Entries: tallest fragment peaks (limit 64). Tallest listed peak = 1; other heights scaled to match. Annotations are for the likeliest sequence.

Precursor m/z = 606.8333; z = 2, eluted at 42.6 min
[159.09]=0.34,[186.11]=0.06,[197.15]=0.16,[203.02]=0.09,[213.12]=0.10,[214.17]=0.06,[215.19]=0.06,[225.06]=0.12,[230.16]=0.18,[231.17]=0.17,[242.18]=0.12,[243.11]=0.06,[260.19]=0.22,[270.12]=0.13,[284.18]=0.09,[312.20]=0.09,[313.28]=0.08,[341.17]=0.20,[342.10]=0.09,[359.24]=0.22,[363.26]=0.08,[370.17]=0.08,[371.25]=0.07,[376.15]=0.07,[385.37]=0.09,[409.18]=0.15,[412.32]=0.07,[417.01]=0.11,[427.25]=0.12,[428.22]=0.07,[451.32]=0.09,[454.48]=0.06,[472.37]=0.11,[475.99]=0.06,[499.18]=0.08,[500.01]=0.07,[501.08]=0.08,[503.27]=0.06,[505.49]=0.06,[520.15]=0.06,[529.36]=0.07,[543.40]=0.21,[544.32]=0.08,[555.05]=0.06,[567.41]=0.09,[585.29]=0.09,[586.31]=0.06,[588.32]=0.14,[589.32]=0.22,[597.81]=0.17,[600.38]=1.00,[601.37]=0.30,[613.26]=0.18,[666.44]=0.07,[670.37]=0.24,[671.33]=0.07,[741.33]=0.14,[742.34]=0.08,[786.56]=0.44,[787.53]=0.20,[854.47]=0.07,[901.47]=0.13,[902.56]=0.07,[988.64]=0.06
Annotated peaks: y2 +IK 260.19, y3 +V 359.24, y4 +I 472.37, y5 +A 543.40, y6 +G 600.38, y7 +W 786.56, y8 +D 901.47, y8 2+ 451.32, y9 +S 988.64, b2 +[Gln->pyro-Glu]-QL 225.06, b3 +S 312.20, b4 +D 427.25, b5 +W 613.26, b6 +G 670.37, b7 +A 741.33, b8 +I 854.47, y2-H2O 242.18, y3-H2O 341.17, b4-H2O 409.18, a2 197.15, a3 284.18, a5 585.29, parent-H2O 2+ 597.81, Imm-W 159.09, y5 13C 544.32, y6 13C 601.37, b6 13C 671.33, b7 13C 742.34, y7 13C 787.53, y8 13C 902.56
Assignment: [Gln->pyro-Glu]-QLSDWGAIVIK, probability 99%
Modifications: cyclisation to pyroglutamate on the N-terminus; Formula: C57H89N13O16; Calculated mass: 1211.6550 Da; Precursor error: -2.5 ppm; Intensity explained: 65%; Cleavages seen: 8 of 10; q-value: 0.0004

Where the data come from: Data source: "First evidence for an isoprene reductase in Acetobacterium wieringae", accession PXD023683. Sample details: organism: enrichment culture (Acetobacterium wieringae and Comamonas sp.); material: cells; medium: H2/bicarbonate minimal medium; treatment: no isoprene; time: 10 days. Enzyme: trypsin. Setup: Orbitrap Fusion Lumos, HCD. Expect fragment mass errors of up to 0.5 m/z.